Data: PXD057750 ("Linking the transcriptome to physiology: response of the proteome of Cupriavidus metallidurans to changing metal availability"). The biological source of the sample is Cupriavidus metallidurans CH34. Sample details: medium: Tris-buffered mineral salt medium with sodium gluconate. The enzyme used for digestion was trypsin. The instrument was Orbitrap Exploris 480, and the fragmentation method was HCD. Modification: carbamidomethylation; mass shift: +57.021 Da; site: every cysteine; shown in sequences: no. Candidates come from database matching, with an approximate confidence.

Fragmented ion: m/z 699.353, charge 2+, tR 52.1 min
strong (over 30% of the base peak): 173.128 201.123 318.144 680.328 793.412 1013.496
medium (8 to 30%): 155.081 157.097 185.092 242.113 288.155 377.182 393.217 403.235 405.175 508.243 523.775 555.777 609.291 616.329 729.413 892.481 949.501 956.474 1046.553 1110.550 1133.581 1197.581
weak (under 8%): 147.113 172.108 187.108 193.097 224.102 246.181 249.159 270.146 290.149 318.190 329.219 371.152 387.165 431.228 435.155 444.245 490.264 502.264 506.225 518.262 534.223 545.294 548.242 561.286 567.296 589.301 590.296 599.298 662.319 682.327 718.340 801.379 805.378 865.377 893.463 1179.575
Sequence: TVSPGYIATDM[Oxidation]VK, near certain, 99%
PTMs: oxidation on M11; Formula: C61H100N14O21S; Calculated mass: 1396.6908 Da; Matched intensity: 88%; From protein: Acetoacetyl-CoA reductase (phaB, Q1LNN5); Residues: 180-192; Species: Cupriavidus metallidurans; Precursor neutral mass: 1396.691 Da; Peptide ends: one end was not made by the enzyme; Order taken from the database: T1-V2
Peak identities:
147.113: y1
246.181: y2
393.217: y3
508.243: y4
609.291: y5
680.328: y6
793.412: y7
956.474: y8
1013.496: y9
1110.550: y10
555.777: y10(2+)
1197.581: y11
599.298: y11(2+)
201.123: b2
288.155: b3
329.219: y3-CH4SO
444.245: y4-CH4SO
545.294: y5-CH4SO
616.329: y6-CH4SO
662.319: y6-H2O
729.413: y7-CH4SO
892.481: y8-CH4SO
949.501: y9-CH4SO
1046.553: y10-CH4SO
523.775: y10-CH4SO(2+)
1133.581: y11-CH4SO
1179.575: y11-H2O
567.296: y11-CH4SO(2+)
270.146: b3-H2O
173.128: a2
155.081: internal PG
157.097: internal SP-CO
185.092: internal SP
187.108: internal VS
224.102: internal SPG-H2O
242.113: internal SPG
318.144: internal PGY
405.175: internal SPGY
431.228: internal PGYI
435.155: internal ATDM[Oxidation]
502.264: internal PGYIA